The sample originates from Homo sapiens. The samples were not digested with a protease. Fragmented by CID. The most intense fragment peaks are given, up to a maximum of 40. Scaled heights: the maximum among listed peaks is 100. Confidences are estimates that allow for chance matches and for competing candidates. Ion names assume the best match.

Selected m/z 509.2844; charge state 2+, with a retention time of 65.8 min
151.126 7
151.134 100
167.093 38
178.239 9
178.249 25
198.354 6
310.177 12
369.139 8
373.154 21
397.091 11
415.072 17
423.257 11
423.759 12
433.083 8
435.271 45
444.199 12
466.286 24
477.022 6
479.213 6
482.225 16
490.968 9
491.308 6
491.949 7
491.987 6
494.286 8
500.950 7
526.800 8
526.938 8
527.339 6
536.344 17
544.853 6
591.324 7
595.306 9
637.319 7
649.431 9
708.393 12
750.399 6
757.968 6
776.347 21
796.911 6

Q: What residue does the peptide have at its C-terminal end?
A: K, lysine.

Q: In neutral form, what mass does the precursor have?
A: From (m/z − 1.00728) × 2 we get 1016.554 Da.

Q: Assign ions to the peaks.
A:
310.177 → y(2)
423.257 → y(3)
536.344 → y(4)
649.431 → y(5)
369.139 → b(4)
482.225 → b(5)
595.306 → b(6)
708.393 → b(7)

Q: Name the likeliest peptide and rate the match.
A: (pyro)-QAADILLYK, 99%

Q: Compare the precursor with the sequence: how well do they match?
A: Compared with the calculated m/z (509.2844), the error amounts to 0.0 ppm.

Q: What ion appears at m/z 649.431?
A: m/z 649.431 corresponds to y(5), i.e. the last 5 residues (ILLYK), charge 1+.